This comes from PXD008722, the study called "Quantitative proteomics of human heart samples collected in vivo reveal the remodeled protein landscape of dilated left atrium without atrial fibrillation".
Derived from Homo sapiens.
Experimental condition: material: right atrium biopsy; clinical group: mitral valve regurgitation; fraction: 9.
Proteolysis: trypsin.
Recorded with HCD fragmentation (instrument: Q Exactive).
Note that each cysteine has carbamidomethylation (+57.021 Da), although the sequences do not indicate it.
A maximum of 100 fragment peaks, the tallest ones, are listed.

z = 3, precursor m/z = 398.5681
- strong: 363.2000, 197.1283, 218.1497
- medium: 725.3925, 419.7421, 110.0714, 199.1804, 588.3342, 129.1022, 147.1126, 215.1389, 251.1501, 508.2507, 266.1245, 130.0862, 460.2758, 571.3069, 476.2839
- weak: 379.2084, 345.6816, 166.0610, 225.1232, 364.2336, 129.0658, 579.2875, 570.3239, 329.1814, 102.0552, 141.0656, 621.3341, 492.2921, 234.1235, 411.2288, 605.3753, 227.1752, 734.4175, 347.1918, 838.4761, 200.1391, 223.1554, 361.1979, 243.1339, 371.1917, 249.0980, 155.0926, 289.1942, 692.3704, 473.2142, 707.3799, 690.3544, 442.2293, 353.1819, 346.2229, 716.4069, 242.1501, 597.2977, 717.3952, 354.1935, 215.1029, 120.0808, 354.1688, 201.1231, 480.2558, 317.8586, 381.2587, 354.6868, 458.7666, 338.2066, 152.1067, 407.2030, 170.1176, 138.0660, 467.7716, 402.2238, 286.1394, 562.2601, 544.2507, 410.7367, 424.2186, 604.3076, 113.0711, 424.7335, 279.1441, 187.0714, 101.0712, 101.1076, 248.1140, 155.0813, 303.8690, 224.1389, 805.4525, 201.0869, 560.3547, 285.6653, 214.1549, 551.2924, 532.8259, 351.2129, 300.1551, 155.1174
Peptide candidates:
1. ELLIHQLEAK - high, 99%
Molecular formula: C54H92N14O16; Monoisotopic mass: 1192.6816 Da; Error: +0.8 ppm; Intensity explained: 75%; Bond coverage: 9 of 9; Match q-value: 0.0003; Species: Homo sapiens; Neutral mass: 1192.682 Da; Stretches of unproven order: none
Interpreted peaks: y1 147.1126 | y2 218.1497 | y3 347.1918 | y4 460.2758 | y5 588.3342 | y6 725.3925 | y6²⁺ 363.2000 | y7 838.4761 | y7²⁺ 419.7421 | y8²⁺ 476.2839 | y8³⁺ 317.8586 | y9²⁺ 532.8259 | b2 243.1339 | b6 734.4175 | y1-H2O 129.1022 | y1-NH3 130.0862 | y2-H2O 200.1391 | y2-NH3 201.1231 | y3-H2O 329.1814 | y5-H2O 570.3239 | y5-NH3 571.3069 | y5-H2O²⁺ 285.6653 | y6-H2O 707.3799 | y6-H2O²⁺ 354.1935 | y6-NH3²⁺ 354.6868 | y7-H2O²⁺ 410.7367 | y7-NH3²⁺ 411.2288 | y8-NH3²⁺ 467.7716 | b2-H2O 225.1232 | b3-H2O 338.2066 | b6-H2O 716.4069 | b6-NH3 717.3952 | a1 102.0552 | a2 215.1389 | LL-CO internal 199.1804 | EA internal 201.0869 | QL-CO internal 214.1549 | IH-CO internal 223.1554 | LL internal 227.1752 | QL internal 242.1501 | IH internal 251.1501 | HQ internal 266.1245 | QLE-H2O internal 353.1819 | LIH internal 364.2336 | QLE internal 371.1917 | IHQ internal 379.2084 | QLEA internal 442.2293 | LIHQ internal 492.2921 | HQLE internal 508.2507 | imm Q 101.0712 | imm K 101.1076 | imm H 110.0714